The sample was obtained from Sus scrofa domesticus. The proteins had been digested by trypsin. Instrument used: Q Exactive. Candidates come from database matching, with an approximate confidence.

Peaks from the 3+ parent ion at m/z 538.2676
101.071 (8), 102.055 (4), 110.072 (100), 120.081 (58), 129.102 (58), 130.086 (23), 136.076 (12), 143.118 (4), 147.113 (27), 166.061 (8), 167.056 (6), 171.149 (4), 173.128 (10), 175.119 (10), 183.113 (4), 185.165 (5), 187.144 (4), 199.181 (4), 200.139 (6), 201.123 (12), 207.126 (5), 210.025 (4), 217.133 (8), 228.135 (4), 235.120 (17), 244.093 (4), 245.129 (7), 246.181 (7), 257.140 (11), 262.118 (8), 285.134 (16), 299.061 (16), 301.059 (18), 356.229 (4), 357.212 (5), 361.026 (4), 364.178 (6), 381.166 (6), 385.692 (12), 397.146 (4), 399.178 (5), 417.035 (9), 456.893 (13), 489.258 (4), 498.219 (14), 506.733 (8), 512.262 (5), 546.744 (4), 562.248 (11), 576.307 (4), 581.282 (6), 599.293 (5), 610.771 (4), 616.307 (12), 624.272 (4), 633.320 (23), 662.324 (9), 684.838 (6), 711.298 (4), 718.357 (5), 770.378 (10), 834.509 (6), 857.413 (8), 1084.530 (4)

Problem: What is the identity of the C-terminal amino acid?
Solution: Residue: lysine (K).

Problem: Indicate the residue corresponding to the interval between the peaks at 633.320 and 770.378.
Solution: The observed gap, 137.058, agrees with the residue mass of histidine (H), 137.059.

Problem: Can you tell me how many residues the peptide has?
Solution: Its length is 14 residues.

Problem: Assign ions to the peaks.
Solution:
147.113  y1 +K
246.181  y2 +V
576.307  y5 +SDQ
633.320  y6 +G
770.378  y7 +H
385.692  y7(2+)
857.413  y8 +S
1084.530  y10 +NL
616.307  y11(2+) +F
684.838  y12(2+) +H
456.893  y12(3+)
245.129  b2 +FP
129.102  y1-H2O
130.086  y1-NH3
356.229  y3-H2O
357.212  y3-NH3
364.178  b3-H2O
217.133  a2
173.128  internal LS-CO
183.113  internal LS-H2O
200.139  internal NL-CO
201.123  internal LS
207.126  internal PH-CO
228.135  internal NL
235.120  internal PH
244.093  internal DQ
257.140  internal HF-CO
262.118  internal FN
285.134  internal HF
397.146  internal HGSD
399.178  internal HFN
512.262  internal HFNL
101.071  immonium Q
110.072  immonium H
120.081  immonium F

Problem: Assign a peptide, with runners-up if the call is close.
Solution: FPHFNLSHGSDQVK
P(correct): 0.99